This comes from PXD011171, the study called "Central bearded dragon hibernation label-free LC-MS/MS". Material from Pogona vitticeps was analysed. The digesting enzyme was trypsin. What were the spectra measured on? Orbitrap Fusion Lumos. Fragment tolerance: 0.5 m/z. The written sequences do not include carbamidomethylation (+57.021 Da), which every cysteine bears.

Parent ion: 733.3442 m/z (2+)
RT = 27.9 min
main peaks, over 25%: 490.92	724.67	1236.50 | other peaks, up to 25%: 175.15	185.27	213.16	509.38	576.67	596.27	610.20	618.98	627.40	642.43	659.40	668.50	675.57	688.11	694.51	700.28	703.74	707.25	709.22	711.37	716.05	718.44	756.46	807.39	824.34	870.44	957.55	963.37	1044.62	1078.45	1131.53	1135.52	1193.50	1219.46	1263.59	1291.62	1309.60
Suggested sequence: LVTGDRNNSSSCR
ID confidence: firm
Other candidates: none
Error: -0.1 ppm; Intensity explained: 67%; Backbone bonds with an ion: 10 of 12; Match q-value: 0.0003; Organism: Pogona vitticeps; Neutral mass: 1464.674 Da
Assigned peaks:
y1: 175.15
a2: 185.27
b2: 213.16
y8++: 490.92
y4: 509.38
y10++: 576.67
y5: 596.27
y11++: 627.40
b6: 642.43
p-H2O++: 724.67
b7: 756.46
y7-NH3: 807.39
y7: 824.34
b8: 870.44
b9: 957.55
y8-NH3: 963.37
b10: 1044.62
y9-NH3: 1078.45
b11: 1131.53
y10-NH3: 1135.52
y11-NH3: 1236.50
a12: 1263.59
b12: 1291.62